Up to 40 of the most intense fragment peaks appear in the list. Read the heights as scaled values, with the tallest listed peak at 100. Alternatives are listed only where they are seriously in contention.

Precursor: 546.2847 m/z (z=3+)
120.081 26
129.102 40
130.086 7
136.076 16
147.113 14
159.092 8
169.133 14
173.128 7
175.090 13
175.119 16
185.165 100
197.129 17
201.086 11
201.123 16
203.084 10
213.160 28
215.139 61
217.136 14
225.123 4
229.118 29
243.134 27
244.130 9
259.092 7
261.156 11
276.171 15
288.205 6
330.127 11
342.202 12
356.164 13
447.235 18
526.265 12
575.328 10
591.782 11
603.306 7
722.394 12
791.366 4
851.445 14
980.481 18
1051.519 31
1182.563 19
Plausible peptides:
#1 IVEIMAEEFKWNK | almost certain, 99%
Molecular formula: C76H117N17O21S
Calculated monoisotopic mass: 1635.8331 Da
Share of listed intensity explained: 84%
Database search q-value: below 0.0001
From protein: Glycerol-3-phosphate dehydrogenase (DPMN_189351, A0A9D4DUQ8)
Observed mass: 1635.832 Da
Fragment assignments: 120.081 imm. F, 129.102 y1-H2O, 130.086 y1-NH3, 147.113 y1, 159.092 imm. W, 175.090 internal MA-CO, 185.165 a2, 201.086 internal AE, 201.123 internal VE-CO, 203.084 internal MA, 213.160 b2, 215.139 internal EI-CO, 225.123 internal EI-H2O, 229.118 internal VE, 243.134 internal EI, 244.130 y2-NH3, 259.092 internal EE, 261.156 y2, 276.171 internal FK, 330.127 internal AEE, 342.202 b3, 447.235 y3, 526.265 y8^2+, 575.328 y4, 591.782 y9^2+, 722.394 y5, 851.445 y6, 980.481 y7, 1051.519 y8, 1182.563 y9

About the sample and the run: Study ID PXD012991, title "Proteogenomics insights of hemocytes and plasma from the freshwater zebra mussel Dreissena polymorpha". This one is from Dreissena polymorpha. Protease for the digest: trypsin. Data acquired on Q Exactive.